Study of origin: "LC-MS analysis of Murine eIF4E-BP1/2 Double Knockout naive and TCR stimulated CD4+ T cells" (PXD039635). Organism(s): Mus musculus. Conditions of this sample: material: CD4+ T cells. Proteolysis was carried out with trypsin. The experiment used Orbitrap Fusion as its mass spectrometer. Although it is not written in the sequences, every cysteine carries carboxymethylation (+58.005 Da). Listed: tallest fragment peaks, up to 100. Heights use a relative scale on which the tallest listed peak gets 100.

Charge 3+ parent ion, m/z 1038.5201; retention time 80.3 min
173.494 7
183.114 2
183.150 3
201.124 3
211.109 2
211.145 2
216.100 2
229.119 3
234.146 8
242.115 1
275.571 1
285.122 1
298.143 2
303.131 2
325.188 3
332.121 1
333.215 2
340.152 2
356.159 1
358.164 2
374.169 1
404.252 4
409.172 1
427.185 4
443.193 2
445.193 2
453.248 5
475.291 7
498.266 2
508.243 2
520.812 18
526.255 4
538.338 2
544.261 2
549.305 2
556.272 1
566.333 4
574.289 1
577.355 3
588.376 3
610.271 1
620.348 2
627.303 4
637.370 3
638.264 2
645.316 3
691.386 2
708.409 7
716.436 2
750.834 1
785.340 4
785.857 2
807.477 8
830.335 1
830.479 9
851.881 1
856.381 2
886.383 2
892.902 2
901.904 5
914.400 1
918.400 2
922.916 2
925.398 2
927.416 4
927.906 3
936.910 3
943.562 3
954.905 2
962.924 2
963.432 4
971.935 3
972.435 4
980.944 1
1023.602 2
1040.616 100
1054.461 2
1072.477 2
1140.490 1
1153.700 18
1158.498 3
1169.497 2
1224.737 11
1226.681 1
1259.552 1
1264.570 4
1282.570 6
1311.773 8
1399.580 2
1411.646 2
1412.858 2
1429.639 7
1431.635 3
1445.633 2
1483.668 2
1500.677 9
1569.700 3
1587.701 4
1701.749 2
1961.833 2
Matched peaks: 234.146: y2, 333.215: y3, 404.252: y4, 475.291: y5, 588.376: y6, 716.436: y7, 830.479: y8, 943.562: y9, 1040.616: y10, 520.812: y10^2, 1153.700: y11, 577.355: y11^2, 1224.737: y12, 1311.773: y13, 229.119: b2, 358.164: b3, 445.193: b4, 544.261: b5, 645.316: b6, 1169.497: b10, 1282.570: b11, 1429.639: b12, 1500.677: b13, 750.834: b13^2, 1587.701: b14, 1701.749: b15, 901.904: b16^2, 980.944: b18^2, 1023.602: y10-NH3, 211.109: b2-H2O, 340.152: b3-H2O, 427.185: b4-H2O, 526.255: b5-H2O, 627.303: b6-H2O, 1264.570: b11-H2O, 1569.700: b14-H2O, 892.902: b16-H2O^2, 936.910: b17-NH3^2, 971.935: b18-H2O^2, 972.435: b18-NH3^2, 201.124: a2, 183.150: internal-LP-CO, 211.145: internal-LP, 216.100: internal-NT, 285.122: internal-SNT-H2O, 303.131: internal-SNT, 325.188: internal-PIN, 374.169: internal-ASNT, 453.248: internal-PINQ, 566.333: internal-PINQI, 637.370: internal-PINQIA, 638.264: internal-PEHCI
Candidate: EVESVTPEHCIFASNTSALPINQIAAVSK, confident
Error: -0.1 ppm | Neutral mass: 3112.538 Da | Order taken from the database: E1-V2, P7-C10, S28-K29